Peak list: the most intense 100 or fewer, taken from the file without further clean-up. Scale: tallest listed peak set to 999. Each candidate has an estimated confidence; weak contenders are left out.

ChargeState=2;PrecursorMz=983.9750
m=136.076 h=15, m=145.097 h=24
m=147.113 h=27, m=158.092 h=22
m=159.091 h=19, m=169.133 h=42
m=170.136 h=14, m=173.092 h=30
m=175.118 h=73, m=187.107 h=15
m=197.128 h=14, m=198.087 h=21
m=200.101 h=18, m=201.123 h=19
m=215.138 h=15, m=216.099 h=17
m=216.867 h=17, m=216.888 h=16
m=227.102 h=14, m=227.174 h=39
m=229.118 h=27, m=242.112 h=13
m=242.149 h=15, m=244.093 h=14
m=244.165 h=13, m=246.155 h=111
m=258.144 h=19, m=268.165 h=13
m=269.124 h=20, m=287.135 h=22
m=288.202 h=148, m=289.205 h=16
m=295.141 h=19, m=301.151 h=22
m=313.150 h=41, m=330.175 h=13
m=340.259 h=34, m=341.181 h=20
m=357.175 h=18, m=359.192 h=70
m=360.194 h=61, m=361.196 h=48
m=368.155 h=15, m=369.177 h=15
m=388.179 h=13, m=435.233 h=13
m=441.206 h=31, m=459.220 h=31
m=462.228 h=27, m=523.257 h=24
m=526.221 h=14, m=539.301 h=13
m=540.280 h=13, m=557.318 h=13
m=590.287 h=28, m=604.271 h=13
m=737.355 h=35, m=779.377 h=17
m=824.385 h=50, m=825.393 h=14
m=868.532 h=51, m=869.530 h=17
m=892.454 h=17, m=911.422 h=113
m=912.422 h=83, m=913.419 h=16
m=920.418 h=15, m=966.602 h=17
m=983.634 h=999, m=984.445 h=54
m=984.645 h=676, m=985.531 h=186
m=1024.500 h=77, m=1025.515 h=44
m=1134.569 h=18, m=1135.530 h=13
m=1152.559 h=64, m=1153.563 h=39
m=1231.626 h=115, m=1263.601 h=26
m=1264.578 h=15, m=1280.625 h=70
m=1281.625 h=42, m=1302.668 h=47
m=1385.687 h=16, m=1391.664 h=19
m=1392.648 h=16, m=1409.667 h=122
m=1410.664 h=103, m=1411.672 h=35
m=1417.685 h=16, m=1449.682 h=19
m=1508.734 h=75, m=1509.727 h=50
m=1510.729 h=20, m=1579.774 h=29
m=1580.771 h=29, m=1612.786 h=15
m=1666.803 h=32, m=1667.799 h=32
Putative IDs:
* TAQSAVEQQLSSFQTDAR | 0.99
PTMs: none
Molecular formula: C81H131N25O32
Precursor error: -1.9 ppm
Share of listed intensity explained: 36%
Backbone bonds with an ion: 15 of 17
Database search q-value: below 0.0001
Protein match: Ribosome-binding protein 1b isoform X1 (rrbp1b, A0AC58IEV4)
Location: 701-718
Organism: Danio rerio
Neutral mass: 1965.935 Da
Residues the ladder does not order: T1-A2, T15-D16
Annotation:
a2+	145.097
y1-NH3+	158.092
b2+	173.092
y1+	175.118
int QS-H2O	198.087
int AQ	200.101
int LS	201.123
int QS	216.099
int VE	229.118
int QL	242.149
y2+	246.155
int SAV	258.144
int AQS-H2O	269.124
int AQS	287.135
b3+	301.151
int VEQ	357.175
b4+	388.179
b5-H2O+	441.206
b5+	459.220
y4+	462.228
b6-H2O+	540.280
y5+	590.287
y6+	737.355
y7+	824.385
y7+ M+1	825.393
y8+	911.422
y8+ M+1	912.422
y8+ M+2	913.419
y9+	1024.500
y10-H2O+	1134.569
y10-NH3+	1135.530
y10+	1152.559
y10+ M+1	1153.563
y11-NH3+	1263.601
y11+	1280.625
y11+ M+1	1281.625
y12-H2O+	1391.664
y12-NH3+	1392.648
y12+	1409.667
y12+ M+1	1410.664
y12+ M+2	1411.672
y13+	1508.734
y13+ M+1	1509.727
y13+ M+2	1510.729
y14+	1579.774
y14+ M+1	1580.771
y15+	1666.803
y15+ M+1	1667.799

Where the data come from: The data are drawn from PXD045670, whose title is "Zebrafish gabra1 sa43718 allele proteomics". Source species: Danio rerio. Experimental condition: material: whole brain homogenate. Peptides were produced with trypsin as the protease. Instrument used: Q Exactive.